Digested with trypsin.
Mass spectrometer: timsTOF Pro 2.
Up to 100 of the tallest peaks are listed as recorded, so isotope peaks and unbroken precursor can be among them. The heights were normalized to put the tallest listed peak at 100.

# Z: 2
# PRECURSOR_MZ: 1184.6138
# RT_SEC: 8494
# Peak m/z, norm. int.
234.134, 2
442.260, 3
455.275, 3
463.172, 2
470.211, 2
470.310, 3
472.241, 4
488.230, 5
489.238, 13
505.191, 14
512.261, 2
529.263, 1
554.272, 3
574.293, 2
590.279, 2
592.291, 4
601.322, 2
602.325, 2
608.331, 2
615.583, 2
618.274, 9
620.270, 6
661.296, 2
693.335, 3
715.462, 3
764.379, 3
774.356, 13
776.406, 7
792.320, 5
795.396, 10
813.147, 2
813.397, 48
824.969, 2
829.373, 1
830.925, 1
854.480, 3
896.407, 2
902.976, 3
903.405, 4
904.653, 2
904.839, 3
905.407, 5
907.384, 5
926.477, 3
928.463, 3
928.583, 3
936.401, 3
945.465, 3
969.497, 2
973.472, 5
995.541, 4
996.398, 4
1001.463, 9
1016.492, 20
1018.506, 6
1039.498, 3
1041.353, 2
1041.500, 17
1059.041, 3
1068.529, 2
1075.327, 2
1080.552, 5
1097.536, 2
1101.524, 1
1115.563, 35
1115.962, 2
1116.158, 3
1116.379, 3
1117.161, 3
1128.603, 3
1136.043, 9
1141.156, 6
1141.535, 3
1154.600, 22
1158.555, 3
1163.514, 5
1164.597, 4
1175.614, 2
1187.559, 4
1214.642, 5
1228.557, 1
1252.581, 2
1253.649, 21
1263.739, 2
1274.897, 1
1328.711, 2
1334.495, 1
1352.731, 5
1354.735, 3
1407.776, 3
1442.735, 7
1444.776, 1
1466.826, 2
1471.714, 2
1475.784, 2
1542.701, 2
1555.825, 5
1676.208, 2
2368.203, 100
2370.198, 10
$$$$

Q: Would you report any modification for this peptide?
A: Yes. To report: oxidation on M1.

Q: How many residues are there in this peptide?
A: The peptide is 21 residues long.

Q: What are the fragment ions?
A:
488.23: y_4
505.19: b_4
590.28: a_5
601.32: y_5
602.33: y_5 iso1
618.27: b_5
774.36: b_7
795.40: y_7-H2O
813.40: y_7
903.41: b_8
926.48: y_8
1016.49: b_9
1041.50: y_9
1097.54: b_10-H2O
1115.56: b_10
1154.60: y_10
1175.61: prec-H2O(2+)
1214.64: b_11
1253.65: y_11
1352.73: y_12
1442.74: b_13
1555.83: b_14
2368.20: prec

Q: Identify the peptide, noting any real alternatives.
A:
#1 M[+15.9949]VEEIGVELVVLDLPDLPEDK (confidence 0.99)

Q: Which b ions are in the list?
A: b4, b5, b7, b8, b9, b10, b11, b13 and b14.

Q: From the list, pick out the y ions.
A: y4, y5, y7, y8, y9, y10, y11 and y12.

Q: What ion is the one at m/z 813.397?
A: The ion at m/z 813.397 is y_7, corresponding to the last 7 residues (PDLPEDK), charge 1+.